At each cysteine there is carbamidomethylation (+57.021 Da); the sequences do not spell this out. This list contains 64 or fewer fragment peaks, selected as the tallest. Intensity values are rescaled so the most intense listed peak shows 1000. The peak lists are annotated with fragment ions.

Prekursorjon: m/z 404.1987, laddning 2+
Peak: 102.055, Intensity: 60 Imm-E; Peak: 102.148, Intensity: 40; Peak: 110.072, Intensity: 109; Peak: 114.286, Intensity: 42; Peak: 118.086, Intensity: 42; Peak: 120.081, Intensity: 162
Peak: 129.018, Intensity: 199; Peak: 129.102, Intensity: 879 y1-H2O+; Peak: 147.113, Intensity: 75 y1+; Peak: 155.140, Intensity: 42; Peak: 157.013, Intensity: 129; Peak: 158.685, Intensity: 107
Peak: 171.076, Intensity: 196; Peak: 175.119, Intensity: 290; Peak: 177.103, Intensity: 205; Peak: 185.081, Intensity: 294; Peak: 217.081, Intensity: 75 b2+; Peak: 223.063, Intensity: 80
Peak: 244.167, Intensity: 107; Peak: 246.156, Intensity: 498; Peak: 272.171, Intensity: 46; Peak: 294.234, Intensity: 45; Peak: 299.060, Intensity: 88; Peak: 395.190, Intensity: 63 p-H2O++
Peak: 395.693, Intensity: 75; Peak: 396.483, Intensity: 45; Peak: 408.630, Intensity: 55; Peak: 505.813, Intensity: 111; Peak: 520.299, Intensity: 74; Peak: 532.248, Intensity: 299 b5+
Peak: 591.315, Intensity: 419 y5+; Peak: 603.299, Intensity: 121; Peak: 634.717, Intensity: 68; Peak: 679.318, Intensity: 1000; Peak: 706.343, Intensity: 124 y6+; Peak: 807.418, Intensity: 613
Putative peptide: TDAMLEK
Estimated probability: 95%
Modifications: none; Molecular formula: C33H58N8O13S; Calculated monoisotopic mass: 806.3844 Da; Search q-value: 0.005; Protein match: Quinone-dependent D-lactate dehydrogenase (dld, P06149); Protein positions: 347-353; Species: Escherichia coli; Neutral mass: 806.383 Da; Order not shown by the fragments: A3-L5

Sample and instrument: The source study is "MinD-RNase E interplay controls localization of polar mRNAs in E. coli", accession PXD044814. Sample source (organism): Escherichia coli. The sample: strain: chi1488 (minicell-producing); material: minicells (cell poles); extract: anti-GFP pull-down of MS2-GFP-bound RNA, on-bead tryptic digest. Peptides were generated by digestion with trypsin. Instrument: Q Exactive Plus. Multiply charged fragments may be listed at their singly charged m/z, since the data were charge-deconvoluted.